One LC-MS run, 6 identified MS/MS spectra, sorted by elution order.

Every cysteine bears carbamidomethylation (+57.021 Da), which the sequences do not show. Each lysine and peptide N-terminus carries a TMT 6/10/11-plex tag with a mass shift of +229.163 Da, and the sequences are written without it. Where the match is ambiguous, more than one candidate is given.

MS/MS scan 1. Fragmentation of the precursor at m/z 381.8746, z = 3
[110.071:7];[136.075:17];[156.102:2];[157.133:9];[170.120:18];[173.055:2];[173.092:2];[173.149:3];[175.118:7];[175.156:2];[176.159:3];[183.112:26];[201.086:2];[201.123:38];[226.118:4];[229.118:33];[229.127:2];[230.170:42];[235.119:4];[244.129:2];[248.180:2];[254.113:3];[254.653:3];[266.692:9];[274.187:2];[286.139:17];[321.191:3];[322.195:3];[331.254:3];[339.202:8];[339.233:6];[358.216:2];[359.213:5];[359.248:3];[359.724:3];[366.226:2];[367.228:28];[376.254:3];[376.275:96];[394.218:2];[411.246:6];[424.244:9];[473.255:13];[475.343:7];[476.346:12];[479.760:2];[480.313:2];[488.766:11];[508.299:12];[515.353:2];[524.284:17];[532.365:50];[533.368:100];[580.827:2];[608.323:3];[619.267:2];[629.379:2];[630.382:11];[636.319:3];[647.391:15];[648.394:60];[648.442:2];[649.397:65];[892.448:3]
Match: ENYPHVR [highly likely]
Chemical formula: C48[13C]4H79N14[15N]O14
Explained intensity: 15%
Fragment annotation:
y1 175.118
y2 274.187
y3 411.246
y4 508.299
y4^2 254.653
b1 359.213
b2 473.255
b3 636.319
y3-17 394.218
a3 608.323
immonium H 110.071
immonium Y 136.075
intact tag 230.170

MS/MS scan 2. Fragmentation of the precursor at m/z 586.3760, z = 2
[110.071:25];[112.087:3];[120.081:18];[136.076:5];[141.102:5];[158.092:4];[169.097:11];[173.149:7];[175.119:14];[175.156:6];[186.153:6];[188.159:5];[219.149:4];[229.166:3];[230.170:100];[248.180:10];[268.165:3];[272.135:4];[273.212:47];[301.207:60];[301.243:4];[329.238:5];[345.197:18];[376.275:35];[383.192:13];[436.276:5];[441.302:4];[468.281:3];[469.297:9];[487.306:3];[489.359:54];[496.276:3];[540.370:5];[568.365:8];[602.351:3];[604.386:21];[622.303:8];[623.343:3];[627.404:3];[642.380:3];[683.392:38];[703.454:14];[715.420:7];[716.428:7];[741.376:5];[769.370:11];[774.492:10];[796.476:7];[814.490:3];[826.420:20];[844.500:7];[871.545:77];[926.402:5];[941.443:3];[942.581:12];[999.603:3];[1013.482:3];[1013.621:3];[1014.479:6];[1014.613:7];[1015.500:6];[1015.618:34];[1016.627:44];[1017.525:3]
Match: APAVDIK [almost certain]
Chemical formula: C48[13C]8H96N10[15N]2O14
Explained intensity: 60%
Fragment annotation:
y1 376.275
y2 489.359
y3 604.386
y4 703.454
y5 774.492
y6 871.545
y6^2 436.276
b1 301.207
b3 469.297
b4 568.365
b5 683.392
b6 796.476
a1 273.212
a3 441.302
a4 540.370
PA-28 internal 141.102
PA internal 169.097
PAV internal 268.165
PAVD internal 383.192
PAVDI internal 496.276
intact tag 230.170

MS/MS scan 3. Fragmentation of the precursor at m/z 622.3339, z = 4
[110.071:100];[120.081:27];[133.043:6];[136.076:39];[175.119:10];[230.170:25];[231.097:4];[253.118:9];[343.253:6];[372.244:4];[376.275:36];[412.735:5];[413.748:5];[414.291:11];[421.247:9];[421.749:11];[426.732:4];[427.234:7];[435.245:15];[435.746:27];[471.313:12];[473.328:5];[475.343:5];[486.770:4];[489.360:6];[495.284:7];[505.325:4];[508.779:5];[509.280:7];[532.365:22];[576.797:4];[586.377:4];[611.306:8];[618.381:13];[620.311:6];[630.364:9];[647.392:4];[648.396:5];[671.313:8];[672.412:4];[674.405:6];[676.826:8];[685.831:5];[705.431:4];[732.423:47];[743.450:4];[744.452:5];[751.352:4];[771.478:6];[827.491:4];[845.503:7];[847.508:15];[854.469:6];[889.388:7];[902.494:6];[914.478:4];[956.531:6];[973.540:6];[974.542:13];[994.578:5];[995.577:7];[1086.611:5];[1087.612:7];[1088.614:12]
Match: ENVDNLHTSMMPLATNLK [highly likely]
Chemical formula: C101[13C]8H182N26[15N]2O33S2
Explained intensity: 30%
Fragment annotation:
y1 376.275
y2 489.360
b6 914.478
b8^2 576.797
b9^2 620.311
b10^2 685.831
b11^2 751.352
y3-17 586.377
b9-18^2 611.306
b10-18^2 676.826
immonium H 110.071
intact tag 230.170
Likely interfering peptide: AAVFNHFISDGVK [z=3] - b2 372.244, b3 471.313, y2 475.343, y3 532.365, b4 618.381, y4 647.392, b5 732.423, y6 847.508, y7 994.578

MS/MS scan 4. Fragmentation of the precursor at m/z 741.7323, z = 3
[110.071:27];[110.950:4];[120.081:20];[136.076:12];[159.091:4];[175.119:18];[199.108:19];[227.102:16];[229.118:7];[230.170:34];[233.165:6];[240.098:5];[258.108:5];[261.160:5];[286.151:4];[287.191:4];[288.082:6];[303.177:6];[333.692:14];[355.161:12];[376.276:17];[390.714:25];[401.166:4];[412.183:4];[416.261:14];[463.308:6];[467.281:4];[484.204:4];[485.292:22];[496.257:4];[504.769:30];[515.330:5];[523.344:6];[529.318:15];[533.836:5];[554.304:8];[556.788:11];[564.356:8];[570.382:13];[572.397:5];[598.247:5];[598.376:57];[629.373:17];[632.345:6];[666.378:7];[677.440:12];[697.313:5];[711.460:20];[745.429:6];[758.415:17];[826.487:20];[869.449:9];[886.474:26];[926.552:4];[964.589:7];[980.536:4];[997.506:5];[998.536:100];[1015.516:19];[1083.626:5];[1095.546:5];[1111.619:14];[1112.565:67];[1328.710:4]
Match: GPTLLDGDLPEQENVLQR [almost certain]
Chemical formula: C93[13C]4H160N25[15N]O33
Explained intensity: 69%
Fragment annotation:
y1 175.119
y2 303.177
y3 416.261
y4 515.330
y5 629.373
y6 758.415
y7 886.474
y8 1015.516
y9 1112.565
y9^2 556.788
b1 287.191
b3 485.292
b4 598.376
b5 711.460
b6 826.487
b8 998.536
b9 1111.619
y2-17 286.151
y7-17 869.449
y8-18 997.506
y9-17 1095.546
b3-18 467.281
a4 570.382
a9 1083.626
PT internal 199.108
PE internal 227.102
LD internal 229.118
EQ-18 internal 240.098
EQ internal 258.108
DGD internal 288.082
PEQ internal 355.161
LDGD internal 401.166
PEQE internal 484.204
PEQEN internal 598.247
PEQENV internal 697.313
intact tag 230.170

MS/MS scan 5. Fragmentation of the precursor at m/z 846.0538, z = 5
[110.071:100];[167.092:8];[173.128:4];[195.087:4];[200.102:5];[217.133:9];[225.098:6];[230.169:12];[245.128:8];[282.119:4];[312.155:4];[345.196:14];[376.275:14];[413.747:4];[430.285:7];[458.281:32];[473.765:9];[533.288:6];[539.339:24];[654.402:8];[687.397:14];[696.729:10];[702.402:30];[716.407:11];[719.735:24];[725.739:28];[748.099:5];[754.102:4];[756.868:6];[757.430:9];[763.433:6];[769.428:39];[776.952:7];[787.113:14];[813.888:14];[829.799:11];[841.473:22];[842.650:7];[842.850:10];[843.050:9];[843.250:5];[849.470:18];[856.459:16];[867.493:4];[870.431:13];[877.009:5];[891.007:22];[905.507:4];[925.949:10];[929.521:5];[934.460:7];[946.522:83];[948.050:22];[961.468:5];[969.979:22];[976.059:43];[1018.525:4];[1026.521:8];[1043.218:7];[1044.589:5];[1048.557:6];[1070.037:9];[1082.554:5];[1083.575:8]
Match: DIPVDSPELKEVLGHSIAQLNAENDHPFYYK [almost certain]
Chemical formula: C184[13C]12H300N43[15N]3O57
Explained intensity: 86%
Fragment annotation:
y1 376.275
y2 539.339
y3 702.402
y4 849.470
y5 946.522
y5^2 473.765
y6 1083.575
y10^2 756.868
y11^2 813.888
y12^2 870.431
y13^2 934.460
y14^2 969.979
y15^2 1026.521
y16^2 1070.037
b1 345.196
b2 458.281
b4 654.402
b5 769.428
b6 856.459
b8 1082.554
b10^2 776.952
b11^2 841.473
b12^2 891.007
b14^2 976.059
b15^2 1044.589
b15^3 696.729
b16^3 725.739
b17^3 763.433
b18^3 787.113
b19^3 829.799
b20^3 867.493
b21^3 905.507
b25^3 1048.557
y13-17^2 925.949
y14-17^2 961.468
a2 430.285
p-17^5 842.650
GH-28 internal 167.092
GH internal 195.087
AQ internal 200.102
PF-28 internal 217.133
HS internal 225.098
PF internal 245.128
GHS internal 282.119
PVD internal 312.155
immonium H 110.071
intact tag 230.169
p-17^5 isotope 842.850
p-17^5 2nd isotope 843.050
p-17^5 3rd isotope 843.250

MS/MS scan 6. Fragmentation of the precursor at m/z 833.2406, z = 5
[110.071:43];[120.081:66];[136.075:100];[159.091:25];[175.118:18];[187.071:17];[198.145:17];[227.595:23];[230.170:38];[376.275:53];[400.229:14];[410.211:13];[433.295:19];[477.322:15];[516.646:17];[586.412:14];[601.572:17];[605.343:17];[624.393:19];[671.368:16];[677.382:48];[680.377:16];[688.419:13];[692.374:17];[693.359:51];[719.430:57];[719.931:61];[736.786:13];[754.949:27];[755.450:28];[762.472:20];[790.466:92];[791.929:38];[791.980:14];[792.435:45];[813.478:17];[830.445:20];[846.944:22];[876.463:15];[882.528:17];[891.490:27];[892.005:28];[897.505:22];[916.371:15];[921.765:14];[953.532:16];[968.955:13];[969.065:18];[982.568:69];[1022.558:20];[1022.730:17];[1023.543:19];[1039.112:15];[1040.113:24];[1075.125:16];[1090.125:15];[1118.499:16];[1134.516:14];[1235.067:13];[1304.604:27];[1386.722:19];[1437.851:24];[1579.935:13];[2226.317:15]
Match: ATFAGLYSLDMGEEGDQAIAEALAAPSHFVLKPQR [highly likely]
Chemical formula: C181[13C]8H295N45[15N]2O56S
Explained intensity: 47%
Fragment annotation:
y1 175.118
y3 400.229
y10 1437.851
y10^2 719.430
y11^2 754.949
y12 1579.935
y14^2 882.528
y16^2 982.568
y17^2 1039.112
b5 677.382
b6 790.466
b7 953.532
b8-18 1022.558
a6 762.472
immonium H 110.071
immonium F 120.081
immonium Y 136.075
intact tag 230.170
y10^2 isotope 719.931
y11^2 isotope 755.450

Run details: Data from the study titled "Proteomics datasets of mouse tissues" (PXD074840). This one is from Mus musculus. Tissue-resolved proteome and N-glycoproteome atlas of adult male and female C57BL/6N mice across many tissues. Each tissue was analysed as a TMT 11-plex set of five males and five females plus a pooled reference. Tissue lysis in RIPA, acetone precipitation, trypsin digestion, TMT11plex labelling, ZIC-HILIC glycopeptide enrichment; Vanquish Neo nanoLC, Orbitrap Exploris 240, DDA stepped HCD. The sample: strain: C57BL/6N; sex: male and female mixed in TMT set. Digestion: trypsin. Mass spectrometer: Orbitrap Exploris 240. Fragmentation method: HCD.